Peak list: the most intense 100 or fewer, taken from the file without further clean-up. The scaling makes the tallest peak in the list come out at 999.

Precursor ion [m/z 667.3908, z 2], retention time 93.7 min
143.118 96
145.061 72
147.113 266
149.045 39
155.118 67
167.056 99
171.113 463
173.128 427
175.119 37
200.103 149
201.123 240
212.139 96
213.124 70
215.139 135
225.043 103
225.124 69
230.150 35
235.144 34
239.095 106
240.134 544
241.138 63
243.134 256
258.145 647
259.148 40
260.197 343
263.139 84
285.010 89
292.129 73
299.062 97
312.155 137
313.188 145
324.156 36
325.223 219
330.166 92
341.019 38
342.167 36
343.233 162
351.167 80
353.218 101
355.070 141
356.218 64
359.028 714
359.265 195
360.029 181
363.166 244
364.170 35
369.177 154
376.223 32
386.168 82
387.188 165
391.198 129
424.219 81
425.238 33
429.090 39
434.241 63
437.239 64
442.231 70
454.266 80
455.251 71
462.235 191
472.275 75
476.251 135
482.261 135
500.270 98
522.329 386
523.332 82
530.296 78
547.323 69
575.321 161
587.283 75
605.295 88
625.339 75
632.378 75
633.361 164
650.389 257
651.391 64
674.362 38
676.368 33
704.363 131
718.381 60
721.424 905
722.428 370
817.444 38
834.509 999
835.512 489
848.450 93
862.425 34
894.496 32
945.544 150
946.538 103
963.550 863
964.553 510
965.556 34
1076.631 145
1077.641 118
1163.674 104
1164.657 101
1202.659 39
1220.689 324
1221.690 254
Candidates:
* LGSLELAQYVLK (confidence 99%)
Mods: none
Formula: C62H104N14O18
Precursor error: +1.3 ppm
Share of listed intensity explained: 74%
Bonds covered: 11 of 11
From protein: Follistatin-like 4 (Fstl4, A0A8I5ZYD0)
Observed mass: 1332.767 Da
Matched peaks: 147.113 (y1), 260.197 (y2), 359.265 (y3), 522.329 (y4), 650.389 (y5), 721.424 (y6), 834.509 (y7), 963.550 (y8), 1076.631 (y9), 1163.674 (y10), 1220.689 (y11), 171.113 (b2), 258.145 (b3), 500.270 (b5), 633.361 (y5-NH3), 945.544 (y8-H2O), 240.134 (b3-H2O), 353.218 (b4-H2O), 482.261 (b5-H2O), 143.118 (a2), 230.150 (a3), 472.275 (a5), 145.061 (GS internal), 173.128 (SL-CO internal), 200.103 (AQ internal), 201.123 (SL internal), 215.139 (LE-CO internal), 225.124 (LE-H2O internal), 235.144 (YV-CO internal), 243.134 (LE internal), 263.139 (YV internal), 292.129 (QY internal), 312.155 (SLE-H2O internal), 313.188 (LAQ internal), 330.166 (SLE internal), 356.218 (LEL internal), 363.166 (AQY internal), 376.223 (YVL internal), 387.188 (GSLE internal), 391.198 (QYV internal), 442.231 (ELAQ internal), 462.235 (AQYV internal), 476.251 (LAQY internal), 241.138 (b3-H2O isotope), 259.148 (b3 isotope), 364.170 (AQY internal isotope), 523.332 (y4 isotope), 651.391 (y5 isotope), 722.428 (y6 isotope), 835.512 (y7 isotope), 964.553 (y8 isotope), 965.556 (y8 2nd isotope), 1077.641 (y9 isotope), 1221.690 (y11 isotope)

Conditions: Sample from Rattus norvegicus. Proteins were proteolysed with trypsin. Mass spectrometer: Q Exactive. Fragmentation method: HCD.